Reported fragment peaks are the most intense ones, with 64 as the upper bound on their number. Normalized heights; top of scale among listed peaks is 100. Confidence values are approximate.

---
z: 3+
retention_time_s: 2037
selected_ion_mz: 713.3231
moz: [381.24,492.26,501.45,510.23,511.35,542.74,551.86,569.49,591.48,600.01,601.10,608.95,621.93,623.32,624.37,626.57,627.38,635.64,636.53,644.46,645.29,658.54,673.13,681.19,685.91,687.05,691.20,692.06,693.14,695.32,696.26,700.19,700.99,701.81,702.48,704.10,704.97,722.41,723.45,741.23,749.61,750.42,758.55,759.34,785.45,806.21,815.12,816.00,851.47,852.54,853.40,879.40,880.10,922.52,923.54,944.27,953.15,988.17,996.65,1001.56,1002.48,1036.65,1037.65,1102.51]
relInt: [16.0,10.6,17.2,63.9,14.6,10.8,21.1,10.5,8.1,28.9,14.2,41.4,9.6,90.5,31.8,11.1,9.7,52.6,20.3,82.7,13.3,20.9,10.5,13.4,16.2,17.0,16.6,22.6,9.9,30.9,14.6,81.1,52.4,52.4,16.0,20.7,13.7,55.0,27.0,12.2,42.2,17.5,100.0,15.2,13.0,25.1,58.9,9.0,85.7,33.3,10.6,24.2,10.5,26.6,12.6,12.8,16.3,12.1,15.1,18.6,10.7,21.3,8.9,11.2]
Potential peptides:
1. TPGREDESETNAEVIEM[+15.9949]SK	very strong, 99%
Modifications: oxidation on M17
Formula: C85H140N24O38S
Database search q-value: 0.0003
Taxon: Clostridioides difficile
Measured neutral mass: 2136.947 Da
Residues the ladder does not order: T1-E7, S8-E9
Interpreted peaks: 381.24 y3, 492.26 y4-H2O or b9-H2O^2, 501.45 b9^2, 510.23 y4, 511.35 y4 13C, 551.86 b10^2, 569.49 y10^2, 608.95 b11^2, 623.32 y5, 624.37 y5 13C, 644.46 b12^2, 722.41 y6, 723.45 y6 13C, 749.61 b14-H2O^2, 758.55 b14^2, 785.45 b7, 815.12 b15^2, 851.47 y7, 852.54 y7 13C, 879.40 b16^2, 922.52 y8, 923.54 y8 13C, 953.15 b17^2, 996.65 b18^2, 1001.56 b9, 1002.48 b9 13C, 1036.65 y9, 1037.65 y9 13C, 1102.51 b10

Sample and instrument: The specimen is from Clostridioides difficile 630. Experimental condition: strain: 630Δerm; material: cells; extract: cytosolic protein fraction; medium: brain heart infusion (BHI) complex medium; time: late exponential phase; internal standard: 15N-labelled cells grown on 15N-CDCM. For digestion, trypsin was used. Spectra were acquired by CID fragmentation; the instrument was LTQ Orbitrap Velos. Fragment tolerance: 0.5 m/z.